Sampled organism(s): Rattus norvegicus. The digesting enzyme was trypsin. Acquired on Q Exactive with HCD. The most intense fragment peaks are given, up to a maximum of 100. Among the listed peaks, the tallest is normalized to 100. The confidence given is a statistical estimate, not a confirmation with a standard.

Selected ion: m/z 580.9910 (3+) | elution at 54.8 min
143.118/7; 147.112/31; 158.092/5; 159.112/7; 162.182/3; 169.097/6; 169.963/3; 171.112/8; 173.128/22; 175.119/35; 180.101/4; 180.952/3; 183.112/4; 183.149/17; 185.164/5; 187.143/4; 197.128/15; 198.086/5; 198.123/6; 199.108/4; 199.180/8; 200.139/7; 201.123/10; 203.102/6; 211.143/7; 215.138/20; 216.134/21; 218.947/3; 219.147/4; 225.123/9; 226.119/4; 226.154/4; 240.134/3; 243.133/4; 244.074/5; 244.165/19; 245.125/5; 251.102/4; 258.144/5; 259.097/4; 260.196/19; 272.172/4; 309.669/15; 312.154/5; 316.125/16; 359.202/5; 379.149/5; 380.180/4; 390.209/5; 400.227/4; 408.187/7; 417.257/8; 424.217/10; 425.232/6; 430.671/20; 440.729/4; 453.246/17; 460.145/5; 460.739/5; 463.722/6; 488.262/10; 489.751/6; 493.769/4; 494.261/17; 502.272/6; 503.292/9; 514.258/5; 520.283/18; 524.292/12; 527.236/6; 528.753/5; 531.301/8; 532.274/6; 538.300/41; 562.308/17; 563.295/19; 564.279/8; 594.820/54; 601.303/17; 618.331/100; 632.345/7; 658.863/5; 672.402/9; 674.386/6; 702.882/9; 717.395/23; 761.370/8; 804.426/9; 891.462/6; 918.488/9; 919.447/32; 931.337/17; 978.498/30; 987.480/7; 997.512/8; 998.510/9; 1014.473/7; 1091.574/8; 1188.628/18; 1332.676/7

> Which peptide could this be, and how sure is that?
[Gln->pyro-Glu]-QLISKPLSSSVSNNKR (prob. 99%)

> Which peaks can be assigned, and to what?
y1 = 175.119, y3 = 417.257, y4 = 531.301, y5 = 618.331, y5^2 = 309.669, y6 = 717.395, y6^2 = 359.202, y7 = 804.426, y8 = 891.462, y9 = 978.498, y9^2 = 489.751, y10 = 1091.574, y11 = 1188.628, y11^2 = 594.820, y12^2 = 658.863, b2 = 225.123, b4 = 425.232, y1-NH3 = 158.092, y3-NH3 = 400.227, y5-NH3 = 601.303, a2 = 197.128, internal SNN = 316.125

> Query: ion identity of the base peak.
m/z: 618.331 | Ion: y5 | Description: the last 5 residues (SNNKR), charge 1+

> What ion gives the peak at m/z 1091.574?
m/z: 1091.574 | Ion: y10 | Description: the last 10 residues (LSSSVSNNKR), charge 1+

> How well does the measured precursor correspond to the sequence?
Using the theoretical m/z of 580.9916, one obtains an error of -1.0 ppm.